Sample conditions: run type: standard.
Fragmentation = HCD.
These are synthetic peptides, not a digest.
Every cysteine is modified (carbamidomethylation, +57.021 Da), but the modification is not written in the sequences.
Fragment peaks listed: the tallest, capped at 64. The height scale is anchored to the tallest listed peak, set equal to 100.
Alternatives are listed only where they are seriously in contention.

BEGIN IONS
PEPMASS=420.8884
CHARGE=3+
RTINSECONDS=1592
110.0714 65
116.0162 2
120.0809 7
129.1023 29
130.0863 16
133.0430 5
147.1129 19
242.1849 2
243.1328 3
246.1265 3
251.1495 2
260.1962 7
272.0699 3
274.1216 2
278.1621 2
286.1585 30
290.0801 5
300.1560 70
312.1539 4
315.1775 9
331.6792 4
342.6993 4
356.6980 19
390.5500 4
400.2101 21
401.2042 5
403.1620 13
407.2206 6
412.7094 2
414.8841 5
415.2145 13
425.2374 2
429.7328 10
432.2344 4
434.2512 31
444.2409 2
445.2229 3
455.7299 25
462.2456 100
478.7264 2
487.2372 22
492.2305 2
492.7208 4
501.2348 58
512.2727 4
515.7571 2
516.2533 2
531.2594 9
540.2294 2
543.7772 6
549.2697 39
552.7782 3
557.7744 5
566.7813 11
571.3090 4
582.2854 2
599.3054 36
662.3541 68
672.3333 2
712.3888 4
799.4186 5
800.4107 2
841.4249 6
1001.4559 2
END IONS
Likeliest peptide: RASFHLECLK [0.99]
Molecular formula: C55H89N17O15S; Intensity explained: 83%; Bonds covered: 8 of 9; Neutral mass: 1259.643 Da; Order not fixed by the main ion series: A2-S3
Annotation: 462.2456 is b4, 300.1560 is b5 2+, 662.3541 is y5, 110.0714 is immonium H, 501.2348 is b8 2+, 549.2697 is y4, 599.3054 is b5, 434.2512 is a4, 129.1023 is y1-H2O, 400.2101 is y6 2+, 356.6980 is b6 2+, 147.1129 is y1, 130.0863 is y1-NH3, 403.1620 is internal-LEC, 415.2145 is parent-NH3 3+, 531.2594 is y4-H2O, 315.1775 is b3, 260.1962 is y2, 120.0809 is immonium F, 841.4249 is b7, 543.7772 is y9-H2O 2+, 133.0430 is immonium C(cam), 414.8841 is parent-H2O 3+, 290.0801 is internal-EC, 799.4186 is y6, 557.7744 is b9 2+, 712.3888 is b6, 331.6792 is y5 2+, 492.7208 is b8-NH3 2+, 571.3090 is a5, 272.0699 is internal-EC-H2O, 246.1265 is internal-CL-CO, 552.7782 is y9 2+, 243.1328 is internal-LE, 445.2229 is b4-NH3, 492.2305 is b8-H2O 2+, 274.1216 is internal-CL, 412.7094 is b7-NH3 2+, 1001.4559 is b8, 242.1849 is y2-H2O, 251.1495 is internal-HL